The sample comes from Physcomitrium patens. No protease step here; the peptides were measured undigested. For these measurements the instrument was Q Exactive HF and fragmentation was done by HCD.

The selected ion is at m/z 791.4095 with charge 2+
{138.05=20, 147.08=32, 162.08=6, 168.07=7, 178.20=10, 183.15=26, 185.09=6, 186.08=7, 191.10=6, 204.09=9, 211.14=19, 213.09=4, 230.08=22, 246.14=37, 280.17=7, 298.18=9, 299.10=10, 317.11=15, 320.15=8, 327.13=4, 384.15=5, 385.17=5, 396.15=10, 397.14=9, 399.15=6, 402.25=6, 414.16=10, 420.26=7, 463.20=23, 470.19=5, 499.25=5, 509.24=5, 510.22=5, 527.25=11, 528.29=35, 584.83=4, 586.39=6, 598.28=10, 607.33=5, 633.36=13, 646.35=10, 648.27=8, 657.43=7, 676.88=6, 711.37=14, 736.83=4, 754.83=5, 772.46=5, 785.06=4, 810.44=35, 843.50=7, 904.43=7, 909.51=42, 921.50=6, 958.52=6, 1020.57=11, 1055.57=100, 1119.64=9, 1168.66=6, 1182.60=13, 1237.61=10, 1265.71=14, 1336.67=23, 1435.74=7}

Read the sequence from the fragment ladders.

The 2+ precursor ion, m/z 791.4095, has neutral mass 1580.804 Da.

y ladder, read from the C-terminal end, beginning with water plus a proton (19.018):
y1 147.08: +128.06 = Q
y2 246.14: +99.06 = V
y(n) 586.39: +340.25 = a gap (residues unknown)
y(n) 657.43: +71.04 = A
y(n) 772.46: +115.03 = D
y(n) 843.50: +71.04 = A
y(n) 958.52: +115.02 = D
y(n) 1055.57: +97.05 = P
y(n) 1168.66: +113.09 = L/I
y(n) 1265.71: +97.05 = P
End of the y ladder to MH+: 316.10 = a gap (residues unknown)

Reading from the N-terminal end, the b series starts at a proton (1.007):
b2 230.08: +229.07 = possibly D + N (order not shown)
b3 317.11: +87.03 = S
b4 414.16: +97.05 = P
b5 527.25: +113.09 = L/I
b(n) 1237.61: +710.36 = a gap (residues unknown)
b(n) 1336.67: +99.06 = V
b(n) 1435.74: +99.07 = V
Delta mass, final b ion to full peptide (MH+ minus water): 128.06 = Q

b 1237.61 plus y 586.39 differs from the neutral mass plus two protons by 241.18 = possibly K + L/I (order not shown)

Sequence with mass gaps: {229.07}SPLPDADA{241.18}VVQ. Any L could be I.

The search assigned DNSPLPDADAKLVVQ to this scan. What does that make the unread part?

229.07: DN, 229.070 by calculation
241.18: KL, 241.179 by calculation
Whole peptide: calculated 1580.805 Da, measured 1580.804.

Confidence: 99%
Peaks accounted for:
- 1055.57: y(10)
- 246.14: y(2)
- 528.29: y(10)++
- 147.08: y(1)
- 183.15: internal PL-CO
- 1336.67: b(13)
- 230.08: b(2)
- 211.14: internal PL
- 317.11: b(3)
- 1265.71: y(12)
- 633.36: y(12)++
- 527.25: b(5)
- 414.16: b(4)
- 299.10: b(3)-H2O
- 598.28: internal PDADAK
- 396.15: b(4)-H2O
- 1237.61: b(12)
- 298.18: internal SPL
- 397.14: b(4)-NH3
- 1435.74: b(14)
- 657.43: y(6)
- 280.17: internal SPL-H2O
- 843.50: y(8)
- 676.88: y(13)++
- 185.09: internal SP
- 399.15: internal PDAD
- 586.39: y(5)
- 958.52: y(9)
- 1168.66: y(11)
- 470.19: internal PDADA
- 772.46: y(7)
- 499.25: a(5)
- 510.22: b(5)-NH3
- 509.24: b(5)-H2O
- 584.83: y(11)++
- 213.09: internal PD